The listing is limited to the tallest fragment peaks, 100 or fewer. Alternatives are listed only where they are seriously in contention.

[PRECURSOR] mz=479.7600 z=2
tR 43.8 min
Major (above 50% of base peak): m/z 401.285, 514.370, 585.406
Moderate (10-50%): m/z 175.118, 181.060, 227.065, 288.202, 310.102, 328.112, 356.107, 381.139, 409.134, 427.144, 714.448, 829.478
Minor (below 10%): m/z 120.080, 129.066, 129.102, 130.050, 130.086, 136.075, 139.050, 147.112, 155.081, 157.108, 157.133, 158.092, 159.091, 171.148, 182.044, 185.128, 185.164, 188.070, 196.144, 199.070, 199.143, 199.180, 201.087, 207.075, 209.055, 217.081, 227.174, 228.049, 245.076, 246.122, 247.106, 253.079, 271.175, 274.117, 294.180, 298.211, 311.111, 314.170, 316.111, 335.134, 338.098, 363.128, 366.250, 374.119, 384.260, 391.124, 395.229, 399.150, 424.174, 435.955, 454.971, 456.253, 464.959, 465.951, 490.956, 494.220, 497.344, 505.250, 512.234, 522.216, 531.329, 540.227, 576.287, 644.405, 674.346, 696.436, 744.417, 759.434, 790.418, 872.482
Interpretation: EDEALLIR (fair, 70%); alternatively EN[Deamidated]EALLLR (speculative, 20%)
The fragments do not clearly separate these candidates.
Precursor neutral mass: 957.505 Da
Labelled peaks (best match): 157.108 (y1-H2O+); 157.133 (AL-CO internal); 158.092 (y1-NH3+); 175.118 (y1+); 185.128 (AL internal); 199.180 (LL-CO internal); 201.087 (EA internal); 217.081 (a2+); 227.065 (b2-H2O+); 227.174 (LL internal); 245.076 (b2+); 271.175 (y2-NH3+); 288.202 (y2+); 298.211 (ALL internal); 314.170 (EAL internal); 316.111 (DEA internal); 356.107 (b3-H2O+); 374.119 (b3+); 384.260 (y3-NH3+); 401.285 (y3+); 427.144 (b4-H2O+); 497.344 (y4-NH3+); 514.370 (y4+); 540.227 (b5-H2O+); 585.406 (y5+); 696.436 (y6-H2O+); 714.448 (y6+); 829.478 (y7+)

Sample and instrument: The sample analysed here came from Homo sapiens. Digestion enzyme: trypsin. The fragmentation method was HCD.